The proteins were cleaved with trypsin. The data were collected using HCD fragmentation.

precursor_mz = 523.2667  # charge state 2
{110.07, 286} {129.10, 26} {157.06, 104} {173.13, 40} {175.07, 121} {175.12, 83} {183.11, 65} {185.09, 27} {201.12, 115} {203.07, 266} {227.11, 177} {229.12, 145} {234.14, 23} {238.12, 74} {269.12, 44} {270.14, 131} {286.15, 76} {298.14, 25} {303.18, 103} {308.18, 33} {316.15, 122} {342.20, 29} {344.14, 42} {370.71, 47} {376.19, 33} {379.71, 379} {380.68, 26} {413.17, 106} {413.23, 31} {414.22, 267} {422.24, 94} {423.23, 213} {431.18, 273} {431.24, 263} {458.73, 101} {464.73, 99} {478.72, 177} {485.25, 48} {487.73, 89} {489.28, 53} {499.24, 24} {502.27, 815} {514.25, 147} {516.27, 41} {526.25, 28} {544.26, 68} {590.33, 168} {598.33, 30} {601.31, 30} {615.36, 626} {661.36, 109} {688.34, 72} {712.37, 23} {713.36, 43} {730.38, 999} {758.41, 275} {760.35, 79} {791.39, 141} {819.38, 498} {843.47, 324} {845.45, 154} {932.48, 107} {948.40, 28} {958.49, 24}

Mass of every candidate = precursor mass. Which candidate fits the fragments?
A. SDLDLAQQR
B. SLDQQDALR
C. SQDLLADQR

Option A.

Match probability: 99%
Peak assignments: a2 = 175.07, y1 = 175.12, int. DL-CO = 201.12, b2 = 203.07, int. DL = 229.12, y2-NH3 = 286.15, b3-H2O = 298.14, y2 = 303.18, y5++ = 308.18, b3 = 316.15, int. LDL = 342.20, int. DLD = 344.14, b4-H2O = 413.17, y7-H2O++ = 413.23, y7++ = 422.24, b4 = 431.18, y3 = 431.24, y4-NH3 = 485.25, y4 = 502.27, a5 = 516.27, b5-H2O = 526.25, b5 = 544.26, y5-NH3 = 598.33, y5 = 615.36, y6-H2O = 712.37, y6-NH3 = 713.36, y6 = 730.38, y7 = 843.47, y8 = 958.49